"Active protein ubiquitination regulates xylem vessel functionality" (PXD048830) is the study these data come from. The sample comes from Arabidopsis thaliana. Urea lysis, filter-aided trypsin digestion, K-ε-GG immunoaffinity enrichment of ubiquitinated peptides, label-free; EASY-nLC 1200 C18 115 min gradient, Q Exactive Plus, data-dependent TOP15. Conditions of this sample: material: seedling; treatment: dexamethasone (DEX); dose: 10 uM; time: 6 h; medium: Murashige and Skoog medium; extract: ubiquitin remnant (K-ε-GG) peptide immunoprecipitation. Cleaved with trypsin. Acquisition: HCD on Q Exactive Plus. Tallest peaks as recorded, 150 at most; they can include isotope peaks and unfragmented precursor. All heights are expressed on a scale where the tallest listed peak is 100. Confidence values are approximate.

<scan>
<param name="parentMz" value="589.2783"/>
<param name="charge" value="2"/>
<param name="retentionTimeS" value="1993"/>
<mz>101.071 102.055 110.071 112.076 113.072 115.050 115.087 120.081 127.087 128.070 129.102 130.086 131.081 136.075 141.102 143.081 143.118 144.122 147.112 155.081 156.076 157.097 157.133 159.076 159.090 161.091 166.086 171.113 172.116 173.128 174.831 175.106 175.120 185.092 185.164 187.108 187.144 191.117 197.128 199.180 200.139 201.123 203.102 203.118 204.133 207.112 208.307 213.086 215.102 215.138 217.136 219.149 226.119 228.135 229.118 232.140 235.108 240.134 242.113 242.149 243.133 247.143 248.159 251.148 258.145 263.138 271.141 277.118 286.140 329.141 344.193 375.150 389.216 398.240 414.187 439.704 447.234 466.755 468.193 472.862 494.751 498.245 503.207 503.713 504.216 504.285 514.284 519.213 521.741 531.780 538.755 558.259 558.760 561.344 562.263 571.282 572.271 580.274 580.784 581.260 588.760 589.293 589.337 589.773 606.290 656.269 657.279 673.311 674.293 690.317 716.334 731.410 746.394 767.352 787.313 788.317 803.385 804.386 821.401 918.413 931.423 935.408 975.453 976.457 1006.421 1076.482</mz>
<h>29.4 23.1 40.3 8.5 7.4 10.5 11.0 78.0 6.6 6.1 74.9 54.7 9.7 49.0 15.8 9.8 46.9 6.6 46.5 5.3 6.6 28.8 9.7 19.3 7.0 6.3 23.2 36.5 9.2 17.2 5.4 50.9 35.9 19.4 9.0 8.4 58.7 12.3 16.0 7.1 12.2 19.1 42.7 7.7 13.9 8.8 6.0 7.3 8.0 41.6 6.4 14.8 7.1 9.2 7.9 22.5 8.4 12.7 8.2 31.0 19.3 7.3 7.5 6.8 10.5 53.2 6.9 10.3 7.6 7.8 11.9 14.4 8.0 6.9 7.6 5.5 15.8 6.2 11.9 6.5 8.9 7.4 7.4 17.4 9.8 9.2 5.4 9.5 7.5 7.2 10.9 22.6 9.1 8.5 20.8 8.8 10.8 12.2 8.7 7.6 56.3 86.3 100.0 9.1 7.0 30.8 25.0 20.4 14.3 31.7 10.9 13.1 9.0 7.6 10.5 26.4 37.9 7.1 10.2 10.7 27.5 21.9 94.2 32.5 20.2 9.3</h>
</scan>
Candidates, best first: {"TTGDIQDNWK": "99%"}
Error: +0.8 ppm; Intensity explained: 24%; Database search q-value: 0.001
Ions assigned: 147.112 (y(1)); 447.234 (y(3)); 562.263 (y(4)); 690.317 (y(5)); 975.453 (y(8)); 538.755 (y(9)^2); 203.102 (b(2)); 375.150 (b(4)); 129.102 (y(1)-H2O); 130.086 (y(1)-NH3); 185.092 (b(2)-H2O); 242.113 (b(3)-H2O); 175.106 (a(2)); 580.274 (p-H2O^2); 286.140 (int(GDI)); 101.071 (imm. Q); 159.090 (imm. W); 976.457 (y(8)+i)
Further peaks fit a co-eluting peptide: GLAFMHDNDR, 2+, precursor 588.27. Ions: 171.113 (b(2)); 175.120 (y(1)); 242.149 (b(3)); 389.216 (b(4)); 519.213 (y(4)); 656.269 (y(5)); 787.313 (y(6))